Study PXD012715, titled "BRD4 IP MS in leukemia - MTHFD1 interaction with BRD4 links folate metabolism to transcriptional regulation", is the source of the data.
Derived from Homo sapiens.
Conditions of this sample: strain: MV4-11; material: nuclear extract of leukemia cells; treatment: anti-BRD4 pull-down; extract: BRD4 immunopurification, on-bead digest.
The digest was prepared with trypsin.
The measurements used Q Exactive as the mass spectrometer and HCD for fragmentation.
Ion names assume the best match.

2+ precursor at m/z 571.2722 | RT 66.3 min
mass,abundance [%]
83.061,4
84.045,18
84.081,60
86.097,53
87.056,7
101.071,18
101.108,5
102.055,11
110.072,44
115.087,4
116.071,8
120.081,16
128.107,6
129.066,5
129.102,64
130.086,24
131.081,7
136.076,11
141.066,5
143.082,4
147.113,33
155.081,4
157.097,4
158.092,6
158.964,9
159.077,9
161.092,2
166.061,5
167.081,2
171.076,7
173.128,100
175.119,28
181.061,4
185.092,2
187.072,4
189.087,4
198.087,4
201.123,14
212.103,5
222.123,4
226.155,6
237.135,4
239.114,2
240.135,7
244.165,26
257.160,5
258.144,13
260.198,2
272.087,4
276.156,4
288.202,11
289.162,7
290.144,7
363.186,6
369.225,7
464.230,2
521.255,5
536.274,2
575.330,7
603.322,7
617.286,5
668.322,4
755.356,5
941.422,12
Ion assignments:
ion	m/z
y1	147.113
y2	276.156
y3	363.186
y4	464.230
y5	521.255
y6	668.322
y7	755.356
y9	941.422
b2	201.123
b3	258.144
y1-H2O	129.102
y1-NH3	130.086
b3-H2O	240.135
a2	173.128
imm E-H2O	84.045
imm K-NH3	84.081
imm L/I	86.097
imm K	101.108
imm E	102.055
imm F	120.081
Best match: SIGESFGTSEK
Match probability: 0.99
Mods: none
Molecular formula: C48H76N12O20
Theoretical neutral mass: 1140.5299 Da
Error: -0.0 ppm
Matched intensity: 58%
Cleavages seen: 9 of 10
Protein match: Retinoblastoma-associated protein (RB1, P06400)
Location: 834-844
Taxon: Homo sapiens
Termini: one end was not made by the enzyme
Residues whose order the peaks leave open: S1-I2